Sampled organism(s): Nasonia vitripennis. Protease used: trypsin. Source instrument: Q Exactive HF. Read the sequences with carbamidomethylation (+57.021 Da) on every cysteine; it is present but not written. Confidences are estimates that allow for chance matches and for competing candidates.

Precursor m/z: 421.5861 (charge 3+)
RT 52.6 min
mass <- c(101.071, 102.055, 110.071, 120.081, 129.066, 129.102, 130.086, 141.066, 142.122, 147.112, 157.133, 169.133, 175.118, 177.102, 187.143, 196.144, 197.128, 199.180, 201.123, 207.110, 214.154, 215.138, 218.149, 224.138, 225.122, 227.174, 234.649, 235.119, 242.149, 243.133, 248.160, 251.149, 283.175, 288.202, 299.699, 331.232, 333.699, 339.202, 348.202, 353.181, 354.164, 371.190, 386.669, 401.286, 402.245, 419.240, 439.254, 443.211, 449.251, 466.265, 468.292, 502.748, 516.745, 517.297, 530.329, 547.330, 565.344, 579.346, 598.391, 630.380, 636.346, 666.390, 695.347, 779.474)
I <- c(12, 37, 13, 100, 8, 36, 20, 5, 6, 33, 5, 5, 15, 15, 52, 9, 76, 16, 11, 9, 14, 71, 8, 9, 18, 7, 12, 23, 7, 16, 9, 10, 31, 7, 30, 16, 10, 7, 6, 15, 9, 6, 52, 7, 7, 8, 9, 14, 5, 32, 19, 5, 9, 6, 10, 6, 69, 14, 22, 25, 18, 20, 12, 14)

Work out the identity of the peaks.
101.071 a1; 102.055 imm. E; 110.071 imm. H; 129.102 y1-H2O; 130.086 y1-NH3; 147.112 y1; 201.123 y2-NH3; 214.154 a2; 218.149 y2; 224.138 b2-H2O; 225.122 b2-NH3; 234.649 y4 2+; 242.149 b2; 283.175 y5 2+; 331.232 y3; 333.699 y6 2+; 348.202 int. PHL; 353.181 b3-H2O; 354.164 b3-NH3; 371.190 b3; 419.240 int. PHLA; 449.251 int. LTPH; 466.265 b4-H2O; 468.292 y4; 565.344 y5; 579.346 b5-H2O; 666.390 y6; 779.474 y7

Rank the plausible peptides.
- QLEILTPHLAK - confident